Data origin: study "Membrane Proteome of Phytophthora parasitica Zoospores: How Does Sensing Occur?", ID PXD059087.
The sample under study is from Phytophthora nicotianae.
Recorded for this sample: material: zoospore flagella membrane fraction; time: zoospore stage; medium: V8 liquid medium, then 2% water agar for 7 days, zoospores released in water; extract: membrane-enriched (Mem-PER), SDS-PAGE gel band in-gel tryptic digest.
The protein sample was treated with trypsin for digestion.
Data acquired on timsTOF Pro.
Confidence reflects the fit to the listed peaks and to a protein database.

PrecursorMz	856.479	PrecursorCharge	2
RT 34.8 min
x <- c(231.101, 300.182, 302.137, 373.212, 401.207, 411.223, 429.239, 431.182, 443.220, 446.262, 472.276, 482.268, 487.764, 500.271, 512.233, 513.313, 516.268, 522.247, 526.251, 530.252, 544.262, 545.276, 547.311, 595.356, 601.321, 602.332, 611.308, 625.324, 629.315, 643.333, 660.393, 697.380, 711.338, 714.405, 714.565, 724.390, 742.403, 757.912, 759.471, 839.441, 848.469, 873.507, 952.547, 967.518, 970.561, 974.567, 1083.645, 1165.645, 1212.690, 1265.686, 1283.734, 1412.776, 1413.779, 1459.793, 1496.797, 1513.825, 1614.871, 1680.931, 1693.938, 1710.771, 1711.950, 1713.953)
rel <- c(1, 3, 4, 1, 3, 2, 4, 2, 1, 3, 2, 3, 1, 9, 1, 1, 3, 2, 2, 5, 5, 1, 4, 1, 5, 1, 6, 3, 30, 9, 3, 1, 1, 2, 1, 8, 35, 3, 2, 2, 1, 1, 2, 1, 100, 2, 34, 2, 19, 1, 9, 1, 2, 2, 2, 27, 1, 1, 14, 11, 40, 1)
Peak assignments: 446.262 = y4, 547.311 = y5 +T, 660.393 = y6 +L, 759.471 = y7 +V, 873.507 = y8 +N, 970.561 = y9 +P, 1083.645 = y10 +L, 1212.690 = y11 +E, 1283.734 = y12 +A, 1412.776 = y13 +E, 1513.825 = y14 +T, 429.239 = b4, 500.271 = b5 +A, 629.315 = b6 +E, 742.403 = b7 +L, 839.441 = b8 +P, 1165.645 = b11 +NVL, 952.547 = y9-H2O, 1265.686 = y12-H2O, 1496.797 = y14-NH3, 411.223 = b4-H2O, 482.268 = b5-H2O, 611.308 = b6-H2O, 724.390 = b7-H2O, 472.276 = a5, 601.321 = a6, 714.405 = a7, 1711.950 = p, 302.137 = internal TEA, 401.207 = internal VTEA, 431.182 = internal TEAE
Proposed peptides:
1. VVTEAELPNVLTEGLK (prob. 99%)
Modified residues: none
Molecular formula: C76H130N18O26
Monoisotopic mass: 1710.9404 Da
Backbone bonds with an ion: 11 of 15